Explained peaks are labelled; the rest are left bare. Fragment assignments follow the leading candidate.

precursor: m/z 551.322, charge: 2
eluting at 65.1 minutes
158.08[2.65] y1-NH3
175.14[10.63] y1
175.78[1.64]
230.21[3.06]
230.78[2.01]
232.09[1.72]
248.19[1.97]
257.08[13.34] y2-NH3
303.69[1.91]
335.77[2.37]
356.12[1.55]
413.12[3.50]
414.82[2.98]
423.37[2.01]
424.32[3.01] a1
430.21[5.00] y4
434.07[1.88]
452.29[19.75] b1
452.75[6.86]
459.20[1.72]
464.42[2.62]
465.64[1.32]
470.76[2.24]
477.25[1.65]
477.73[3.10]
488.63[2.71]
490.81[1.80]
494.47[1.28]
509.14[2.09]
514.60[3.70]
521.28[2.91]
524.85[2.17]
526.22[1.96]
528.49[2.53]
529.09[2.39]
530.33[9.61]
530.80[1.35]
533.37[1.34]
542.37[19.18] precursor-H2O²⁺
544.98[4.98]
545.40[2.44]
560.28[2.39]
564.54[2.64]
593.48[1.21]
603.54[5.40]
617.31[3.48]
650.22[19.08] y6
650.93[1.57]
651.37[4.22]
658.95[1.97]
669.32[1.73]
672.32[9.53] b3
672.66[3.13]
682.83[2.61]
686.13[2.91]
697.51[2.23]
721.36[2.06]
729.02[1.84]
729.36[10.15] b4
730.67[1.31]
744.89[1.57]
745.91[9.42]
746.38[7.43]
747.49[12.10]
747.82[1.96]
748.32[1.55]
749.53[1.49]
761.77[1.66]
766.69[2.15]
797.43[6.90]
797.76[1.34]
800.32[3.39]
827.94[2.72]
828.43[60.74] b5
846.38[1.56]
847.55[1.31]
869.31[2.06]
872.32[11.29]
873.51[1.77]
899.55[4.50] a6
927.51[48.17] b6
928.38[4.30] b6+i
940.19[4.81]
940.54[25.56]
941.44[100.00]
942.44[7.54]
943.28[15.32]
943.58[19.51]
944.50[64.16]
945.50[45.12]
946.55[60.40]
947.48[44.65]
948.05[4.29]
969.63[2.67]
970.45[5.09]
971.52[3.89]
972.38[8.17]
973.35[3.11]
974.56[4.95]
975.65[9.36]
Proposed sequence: [TMTpro]-FGYGVVR
Confidence: 99%
Elemental formula: C46[13C]7H81N11[15N]2O12
Protein's organism: Streptomyces formicae
Observed mass: 1100.629 Da
Stretches of unproven order: G2-Y3

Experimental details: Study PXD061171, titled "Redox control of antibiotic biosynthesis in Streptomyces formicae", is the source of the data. Sample: Streptomyces formicae. Sample conditions: material: whole-cell biomass; medium: SFM agar; time: 5 days growth. The peptides result from digestion with trypsin. The instrument in this experiment was Orbitrap Eclipse; ions were fragmented by CID. Fragment tolerance: 0.5 m/z.